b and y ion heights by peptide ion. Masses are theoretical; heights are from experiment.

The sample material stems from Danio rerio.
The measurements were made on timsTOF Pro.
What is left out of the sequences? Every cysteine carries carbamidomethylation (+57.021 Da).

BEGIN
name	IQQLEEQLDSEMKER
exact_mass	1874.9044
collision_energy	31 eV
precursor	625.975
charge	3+
697.317 <1.000> y11++
504.245 <0.864> y8++
282.152 <0.839> y4++
242.150 <0.827> b2
632.796 <0.802> y10++
817.888 <0.790> y13++
390.189 <0.704> y6++
432.257 <0.593> y3
563.297 <0.531> y4
304.162 <0.519> y2
483.293 <0.506> b4
753.859 <0.457> y12++
370.208 <0.444> b3
894.399 <0.444> y7
568.274 <0.284> y9++
612.335 <0.271> b5
779.372 <0.271> y6
1007.483 <0.259> y8
447.703 <0.247> y7++
881.917 <0.247> y14++
692.340 <0.123> y5
END

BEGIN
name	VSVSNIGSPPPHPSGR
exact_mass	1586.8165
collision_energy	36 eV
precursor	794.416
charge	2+
988.496 <1.000> y10
650.337 <0.881> y6
416.225 <0.842> y4
657.357 <0.829> b7
844.442 <0.605> y8
1172.606 <0.566> b12
931.474 <0.513> y9
600.335 <0.474> b6
747.390 <0.474> y7
286.176 <0.368> b3
841.441 <0.263> b9
744.389 <0.145> b8
1269.659 <0.132> b13
487.251 <0.118> b5
END

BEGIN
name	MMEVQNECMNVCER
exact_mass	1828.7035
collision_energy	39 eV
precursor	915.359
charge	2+
392.131 <1.000> b3
464.192 <0.875> y3
677.304 <0.290> y5
619.258 <0.265> b5
263.088 <0.254> b2
304.162 <0.176> y2
968.375 <0.176> y7
1339.519 <0.158> y10
862.343 <0.147> b7
563.261 <0.129> y4
1438.587 <0.125> y11
491.199 <0.118> b4
1211.460 <0.118> y9
808.344 <0.086> y6
733.301 <0.068> b6
1022.374 <0.065> b8
1097.417 <0.043> y8
1153.414 <0.032> b9
1366.526 <0.032> b11
END

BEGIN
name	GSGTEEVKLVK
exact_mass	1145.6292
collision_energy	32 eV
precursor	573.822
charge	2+
487.360 <1.000> y4
359.265 <0.829> y3
715.471 <0.549> y6
561.215 <0.339> b6
844.514 <0.332> y7
1002.583 <0.276> y9
660.284 <0.270> b7
586.429 <0.240> y5
1000.531 <0.237> b10
945.562 <0.220> y8
901.463 <0.207> b9
246.181 <0.158> y2
303.130 <0.148> b4
788.378 <0.086> b8
432.173 <0.066> b5
END

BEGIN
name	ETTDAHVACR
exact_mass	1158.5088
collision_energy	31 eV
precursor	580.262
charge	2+
406.187 <1.000> y3
505.255 <0.623> y4
642.314 <0.432> y5
828.378 <0.300> y7
332.145 <0.182> b3
335.150 <0.173> y2
713.351 <0.147> y6
754.337 <0.127> b7
1030.474 <0.127> y9
929.426 <0.043> y8
447.172 <0.037> b4
655.268 <0.035> b6
518.209 <0.032> b5
985.404 <0.026> b9
END

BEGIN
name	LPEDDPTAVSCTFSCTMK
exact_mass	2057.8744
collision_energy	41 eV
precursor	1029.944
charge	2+
768.341 <1.000> b7
570.241 <0.962> b5
938.447 <0.604> b9
839.378 <0.547> b8
455.214 <0.415> b4
626.264 <0.415> y5
1121.442 <0.358> y9
539.232 <0.226> y4
END

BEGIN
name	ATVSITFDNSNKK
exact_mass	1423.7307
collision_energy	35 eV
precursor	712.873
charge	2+
953.469 <1.000> y8
852.421 <0.928> y7
705.353 <0.669> y6
590.326 <0.460> y5
573.324 <0.446> b6
272.160 <0.439> b3
359.193 <0.439> b4
835.420 <0.410> b8
1153.585 <0.353> y10
389.251 <0.309> y3
1066.553 <0.295> y9
720.393 <0.230> b7
1036.495 <0.194> b10
476.283 <0.151> y4
275.208 <0.137> y2
1252.653 <0.072> y11
472.277 <0.065> b5
END

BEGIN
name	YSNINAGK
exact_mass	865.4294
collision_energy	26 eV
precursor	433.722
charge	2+
703.373 <1.000> y7
616.341 <0.558> y6
389.214 <0.463> y4
251.103 <0.340> b2
275.171 <0.299> y3
502.298 <0.286> y5
365.146 <0.245> b3
592.273 <0.238> b5
END

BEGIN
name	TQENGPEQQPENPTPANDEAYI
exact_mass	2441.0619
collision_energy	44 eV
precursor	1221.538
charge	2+
1012.433 <1.000> b9
530.221 <0.860> b5
366.202 <0.721> y3
473.199 <0.593> b4
495.245 <0.593> y4
610.272 <0.523> y5
892.405 <0.500> y8
884.374 <0.453> b8
724.315 <0.360> y6
1352.571 <0.360> b12
756.316 <0.302> b7
1090.505 <0.291> y10
1109.486 <0.256> b10
359.156 <0.140> b3
1204.548 <0.116> y11
295.165 <0.105> y2
993.452 <0.105> y9
1430.643 <0.105> y13
1550.672 <0.105> b14
END